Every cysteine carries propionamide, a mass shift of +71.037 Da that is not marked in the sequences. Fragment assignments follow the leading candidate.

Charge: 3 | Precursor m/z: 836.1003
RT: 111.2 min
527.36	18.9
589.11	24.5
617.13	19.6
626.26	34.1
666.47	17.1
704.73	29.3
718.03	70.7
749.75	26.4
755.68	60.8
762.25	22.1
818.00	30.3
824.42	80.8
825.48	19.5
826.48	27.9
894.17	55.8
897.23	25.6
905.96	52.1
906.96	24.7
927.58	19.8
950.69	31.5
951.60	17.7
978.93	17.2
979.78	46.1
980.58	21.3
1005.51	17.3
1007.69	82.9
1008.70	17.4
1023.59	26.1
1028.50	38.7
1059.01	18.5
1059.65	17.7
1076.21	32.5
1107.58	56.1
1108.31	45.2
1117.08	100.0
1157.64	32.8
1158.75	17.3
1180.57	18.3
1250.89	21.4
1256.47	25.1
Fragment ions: y4 at 527.36, y5 at 626.26, y7 at 826.48, y8 at 927.58, y9 at 1028.50, y10 at 1157.64, y11 at 1256.47, y16²⁺ at 894.17, y17²⁺ at 950.69, y18²⁺ at 1007.69, y19²⁺ at 1076.21, y19³⁺ at 718.03, b9 at 1023.59, b11 at 1250.89, b19²⁺ at 1059.01, b9-H2O at 1005.51, b11-H2O²⁺ at 617.13, y20³⁺ or y6 at 755.68, y10 M+1 at 1158.75
Proposed peptides:
#1 EIIHNLGFVNIVETTAEVHDQK | 99%
Modifications: none; Explained intensity: 48%; Bond coverage: 13 of 21; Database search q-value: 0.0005; Protein: Prephenate dehydrogenase (CPZ25_013970, A0A4P9CC05); Residues: 167-188; Protein's organism: Eubacterium maltosivorans; Precursor neutral mass: 2505.279 Da; Stretches of unproven order: E1-I3, G7-V9, N10-I11, A16-E17, D20-K22

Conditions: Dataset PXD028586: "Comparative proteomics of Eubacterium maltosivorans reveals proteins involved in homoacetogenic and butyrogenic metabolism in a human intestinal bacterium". This one is from Eubacterium maltosivorans. Recorded for this sample: material: cells; time: late exponential phase. Proteins were proteolysed with trypsin. Instrument: LTQ Orbitrap; fragmentation: CID. Expect fragment mass errors of up to 0.5 m/z.